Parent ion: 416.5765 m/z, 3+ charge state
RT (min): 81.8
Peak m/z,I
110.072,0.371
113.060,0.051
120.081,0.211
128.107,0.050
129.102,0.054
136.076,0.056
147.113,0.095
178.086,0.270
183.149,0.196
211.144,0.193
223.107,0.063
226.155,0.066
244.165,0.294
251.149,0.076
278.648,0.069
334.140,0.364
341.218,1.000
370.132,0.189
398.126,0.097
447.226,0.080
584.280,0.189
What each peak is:
| m/z | ion |
|---|---|
| 147.11 | y1 |
| 244.17 | y2 |
| 341.22 | y3 |
| 334.14 | b2 |
| 447.23 | b3 |
| 584.28 | b4 |
| 129.10 | y1-H2O |
| 226.16 | y2-H2O |
| 178.09 | a1 |
| 183.15 | internal-IP-CO |
| 211.14 | internal-IP |
| 251.15 | internal-IH |
| 110.07 | imm(H) |
| 136.08 | imm(Y) |
Peptide: (ac)-YQIHIPLPPK
How sure: 90%
Modified residues: acetylation on the N-terminus; Molecular formula: C61H94N14O14; Calculated mass: 1246.7074 Da; Mass error: +0.2 ppm; From protein: 26S proteasome regulatory subunit 7 (PSMC2, P35998); Position in protein: 147-156; Observed mass: 1246.708 Da; Residues whose order the peaks leave open: Y1-Q2, I5-L7

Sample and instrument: The specimen is from Homo sapiens. Sample conditions: strain: HCT116; material: cells; genotype: PSMD6-EGFP-3xFLAG knock-in (homozygous); treatment: formaldehyde cross-linking 0.2%; extract: anti-FLAG pull-down, FLAG peptide elution. Enzyme used for proteolysis: trypsin. Instrument and fragmentation method: Q Exactive, HCD.